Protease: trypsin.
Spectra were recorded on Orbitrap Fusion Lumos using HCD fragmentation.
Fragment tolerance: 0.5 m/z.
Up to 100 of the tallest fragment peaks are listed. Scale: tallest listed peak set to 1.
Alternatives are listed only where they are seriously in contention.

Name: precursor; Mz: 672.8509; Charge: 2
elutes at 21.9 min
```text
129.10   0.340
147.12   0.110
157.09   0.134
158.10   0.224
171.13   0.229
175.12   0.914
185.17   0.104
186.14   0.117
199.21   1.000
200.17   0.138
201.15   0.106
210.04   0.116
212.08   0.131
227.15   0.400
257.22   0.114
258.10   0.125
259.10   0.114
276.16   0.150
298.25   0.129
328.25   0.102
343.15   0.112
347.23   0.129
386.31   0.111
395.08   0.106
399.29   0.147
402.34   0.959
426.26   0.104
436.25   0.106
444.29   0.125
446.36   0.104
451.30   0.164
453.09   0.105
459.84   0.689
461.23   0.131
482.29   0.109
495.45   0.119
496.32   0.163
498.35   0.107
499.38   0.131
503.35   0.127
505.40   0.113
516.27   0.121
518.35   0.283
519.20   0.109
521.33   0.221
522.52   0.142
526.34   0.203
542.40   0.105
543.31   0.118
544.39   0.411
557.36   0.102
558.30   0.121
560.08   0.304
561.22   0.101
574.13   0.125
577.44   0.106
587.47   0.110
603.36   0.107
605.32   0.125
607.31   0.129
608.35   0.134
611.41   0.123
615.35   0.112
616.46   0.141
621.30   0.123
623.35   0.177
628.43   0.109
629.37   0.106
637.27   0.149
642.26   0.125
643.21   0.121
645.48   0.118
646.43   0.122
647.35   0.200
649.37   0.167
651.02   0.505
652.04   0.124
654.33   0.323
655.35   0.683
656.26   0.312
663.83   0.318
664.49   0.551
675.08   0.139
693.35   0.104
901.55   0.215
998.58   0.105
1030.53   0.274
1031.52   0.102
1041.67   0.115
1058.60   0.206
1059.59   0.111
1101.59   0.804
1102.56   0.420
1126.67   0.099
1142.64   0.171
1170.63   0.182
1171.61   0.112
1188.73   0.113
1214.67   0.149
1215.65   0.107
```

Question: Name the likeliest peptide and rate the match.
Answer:
* LIAEDREGNATR (almost certain)

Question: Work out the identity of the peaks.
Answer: 175.12 [y1 +R] | 276.16 [y2 +T] | 347.23 [y3 +A] | 461.23 [y4 +N] | 518.35 [y5 +G] | 647.35 [y6 +E] | 402.34 [y7^2 +R] | 459.84 [y8^2 +D] | 560.08 [y10^2 +AE] | 616.46 [y11^2 +I] | 227.15 [b2 +LI] | 298.25 [b3 +A] | 542.40 [b5 +ED] | 998.58 [b9] | 1170.63 [b11 +AT] | 157.09 [y1-18] | 158.10 [y1-17] | 199.21 [a2] | 399.29 [a4] | 663.83 [parent-18^2] | 519.20 [y5+i] | 1171.61 [b11+i]

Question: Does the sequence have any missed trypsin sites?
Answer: The count is 1, after R6.

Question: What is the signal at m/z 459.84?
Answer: It is y8^2 at m/z 459.84: the last 8 residues (DREGNATR), charge 2+.

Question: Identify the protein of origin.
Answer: Calpain-like protein, putative (Tb11.57.0008, Q387E1), residues 1968 to 1979; the same sequence is also encoded elsewhere (other genes: 1).